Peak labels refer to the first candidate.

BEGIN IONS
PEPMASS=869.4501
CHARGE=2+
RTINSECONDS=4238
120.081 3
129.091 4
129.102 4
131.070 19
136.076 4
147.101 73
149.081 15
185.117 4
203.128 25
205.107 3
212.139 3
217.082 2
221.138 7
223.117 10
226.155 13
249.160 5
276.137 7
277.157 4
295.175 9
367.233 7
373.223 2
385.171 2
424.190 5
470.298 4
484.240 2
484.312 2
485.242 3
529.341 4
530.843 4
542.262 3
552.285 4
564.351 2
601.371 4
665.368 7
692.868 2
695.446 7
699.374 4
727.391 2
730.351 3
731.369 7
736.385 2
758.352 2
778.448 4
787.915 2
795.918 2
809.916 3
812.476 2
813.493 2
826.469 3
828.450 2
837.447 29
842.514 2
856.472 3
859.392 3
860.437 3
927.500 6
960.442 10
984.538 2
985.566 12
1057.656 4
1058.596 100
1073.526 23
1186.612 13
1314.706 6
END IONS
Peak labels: 120.081 F immonium | 136.076 Y immonium | 249.160 a2 | 277.157 b2 | 424.190 b3 | 552.285 b4 | 601.371 b5-CH4SO | 665.368 b5 | 692.868 b11++ | 699.374 y12-CH4SO++ | 730.351 y6 | 731.369 y12++ | 736.385 b12++ | 778.448 b6 | 787.915 y13++ | 809.916 b13++ | 837.447 precursor-CH4SO++ | 859.392 y7 | 860.437 precursor-H2O++ | 960.442 y8 | 1073.526 y9 | 1186.612 y10 | 1314.706 y11
Call: YLM(+15.99)KILTERGYSFT (prob. 0.99)
PTMs: oxidation on M3
Calculated monoisotopic mass: 1736.8807 Da
Precursor error: +2.8 ppm
Explained intensity: 28%
Bonds covered: 11 of 13
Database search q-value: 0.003
Residues whose order the peaks leave open: R9-Y11

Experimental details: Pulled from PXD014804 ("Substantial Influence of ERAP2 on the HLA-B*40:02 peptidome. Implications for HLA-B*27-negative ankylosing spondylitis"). The sample comes from Homo sapiens. Recorded for this sample: strain: HMy2.C1R transfected with HLA-B*40:02; material: B lymphoblastoid cells; extract: HLA class I-bound peptides (W6/32 immunoaffinity, acid elution). Peptides analyzed as is, no protease digest. The instrument in this experiment was Q Exactive; ions were fragmented by HCD.